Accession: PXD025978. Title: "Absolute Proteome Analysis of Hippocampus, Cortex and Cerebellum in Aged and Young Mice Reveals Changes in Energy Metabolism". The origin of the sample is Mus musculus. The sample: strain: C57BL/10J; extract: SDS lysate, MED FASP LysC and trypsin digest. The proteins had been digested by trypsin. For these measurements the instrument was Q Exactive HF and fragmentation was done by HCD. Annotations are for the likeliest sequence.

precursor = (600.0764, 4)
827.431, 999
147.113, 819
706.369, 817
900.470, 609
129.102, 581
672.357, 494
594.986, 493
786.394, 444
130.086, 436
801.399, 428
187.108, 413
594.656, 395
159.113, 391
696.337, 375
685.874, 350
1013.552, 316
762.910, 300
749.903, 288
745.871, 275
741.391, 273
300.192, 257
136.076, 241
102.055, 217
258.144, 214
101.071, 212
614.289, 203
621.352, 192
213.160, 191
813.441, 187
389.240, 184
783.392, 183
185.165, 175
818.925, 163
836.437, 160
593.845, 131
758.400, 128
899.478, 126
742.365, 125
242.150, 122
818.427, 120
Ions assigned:
- y1, 147.113
- y11²⁺, 621.352
- y12²⁺, 685.874
- y13²⁺, 749.903
- b2, 242.150
- b6, 786.394
- b7, 899.478
- y1-H2O, 129.102
- y1-NH3, 130.086
- y2-NH3, 258.144
- y13-NH3²⁺, 741.391
- a6, 758.400
- imm(Q), 101.071
- imm(E), 102.055
Proposed sequence: LQRMQELQEAQNARIEIAQK (confidence 0.90)
Modified residues: none; Monoisotopic mass: 2396.2594 Da; Mass error: +7.1 ppm; Share of listed intensity explained: 34%; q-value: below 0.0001; Source protein: Tight junction protein 2 (Tjp2, Q9Z0U1); Position in protein: 1071-1090; Neutral mass: 2396.276 Da; Residues the ladder does not order: L1-Q2, R3-E6, A10-Q19